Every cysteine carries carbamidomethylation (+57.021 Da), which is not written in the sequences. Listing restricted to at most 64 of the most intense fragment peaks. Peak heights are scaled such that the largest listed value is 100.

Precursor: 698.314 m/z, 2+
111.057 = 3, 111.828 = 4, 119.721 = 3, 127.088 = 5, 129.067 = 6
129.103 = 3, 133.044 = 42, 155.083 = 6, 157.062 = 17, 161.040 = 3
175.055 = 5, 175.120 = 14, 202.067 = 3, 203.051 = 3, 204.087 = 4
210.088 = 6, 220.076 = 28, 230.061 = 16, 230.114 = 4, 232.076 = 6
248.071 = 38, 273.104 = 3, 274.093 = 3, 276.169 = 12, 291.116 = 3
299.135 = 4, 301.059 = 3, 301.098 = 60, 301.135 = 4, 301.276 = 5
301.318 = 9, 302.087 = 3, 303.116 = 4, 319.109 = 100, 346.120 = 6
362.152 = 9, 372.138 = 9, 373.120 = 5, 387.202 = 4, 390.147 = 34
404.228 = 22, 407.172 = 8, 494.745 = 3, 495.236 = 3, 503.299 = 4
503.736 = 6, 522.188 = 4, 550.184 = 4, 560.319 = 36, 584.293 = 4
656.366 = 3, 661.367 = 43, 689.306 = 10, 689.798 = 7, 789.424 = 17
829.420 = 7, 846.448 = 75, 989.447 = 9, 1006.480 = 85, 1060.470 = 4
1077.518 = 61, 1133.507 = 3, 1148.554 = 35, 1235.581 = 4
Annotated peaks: 175.120 y_1 +R; 276.169 y_2 +T; 404.228 y_3 +Q; 503.299 y_4 +V; 560.319 y_5 +G; 661.367 y_6 +T; 789.424 y_7 +Q; 846.448 y_8 +G; 1006.480 y_9 +C; 1077.518 y_10 +A; 1148.554 y_11 +A; 1235.581 y_12 +S; 248.071 b_2 +CS; 319.109 b_3 +A; 390.147 b_4 +A; 550.184 b_5 +C; 387.202 y_3-NH3; 829.420 y_8-NH3; 989.447 y_9-NH3; 230.061 b_2-H2O; 301.098 b_3-H2O; 372.138 b_4-H2O; 133.044 a_1; 220.076 a_2; 291.116 a_3; 362.152 a_4; 689.306 precursor-H2O++; 689.798 precursor-NH3++; 230.114 internal QT; 232.076 internal AC; 303.116 internal AAC; 346.120 internal CGQ
First choice: CSAACGQTGVQTR
How sure: near certain
Elemental formula: C52H90N20O21S2
Bond coverage: 12 of 12
Protein: Cartilage intermediate layer protein 1 (CILP, O75339)
Organism: Homo sapiens
Measured neutral mass: 1394.613 Da
Stretches of unproven order: none

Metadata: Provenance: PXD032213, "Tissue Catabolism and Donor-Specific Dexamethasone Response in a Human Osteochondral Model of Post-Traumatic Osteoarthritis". Origin (species): Homo sapiens. Sample details: material: explant culture medium; clinical group: normal (Collins grade 0-1); treatment: mechanical injury + TNF-alpha/IL-6/sIL-6R; dose: 60% strain impact; 25 ng/mL TNF-alpha + 50 ng/mL IL-6 + 250 ng/mL sIL-6R; time: pooled medium days 3-21; medium: low-glucose phenol red-free DMEM. Proteins were cut into peptides with trypsin. The spectra come from Q Exactive HF-X, and fragmentation was by HCD.